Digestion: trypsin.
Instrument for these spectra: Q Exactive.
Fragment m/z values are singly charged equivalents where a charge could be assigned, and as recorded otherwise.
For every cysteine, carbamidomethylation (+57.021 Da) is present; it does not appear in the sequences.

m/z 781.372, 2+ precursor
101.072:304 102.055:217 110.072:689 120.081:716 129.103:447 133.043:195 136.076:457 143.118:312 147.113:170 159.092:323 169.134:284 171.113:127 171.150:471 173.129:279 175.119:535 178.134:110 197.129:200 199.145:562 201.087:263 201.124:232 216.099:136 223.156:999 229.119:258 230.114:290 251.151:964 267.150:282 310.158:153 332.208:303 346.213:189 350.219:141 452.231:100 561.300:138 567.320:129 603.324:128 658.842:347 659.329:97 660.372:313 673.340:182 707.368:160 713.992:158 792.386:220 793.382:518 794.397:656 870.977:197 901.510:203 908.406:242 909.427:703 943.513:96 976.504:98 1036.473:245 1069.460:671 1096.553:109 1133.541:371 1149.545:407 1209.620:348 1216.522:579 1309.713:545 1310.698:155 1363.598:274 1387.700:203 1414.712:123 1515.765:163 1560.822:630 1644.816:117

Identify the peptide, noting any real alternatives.
VVFFCDSSSGSTIR
Conf.: secure, 99%

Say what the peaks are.
imm. F (120.081), imm. C(cam) (133.043), a2 (171.150), y1 (175.119), b2 (199.145), b3 (346.213), y7 (707.368), y8 (794.397), y9 (909.427), y10 (1069.460), y11 (1216.522), y12 (1363.598)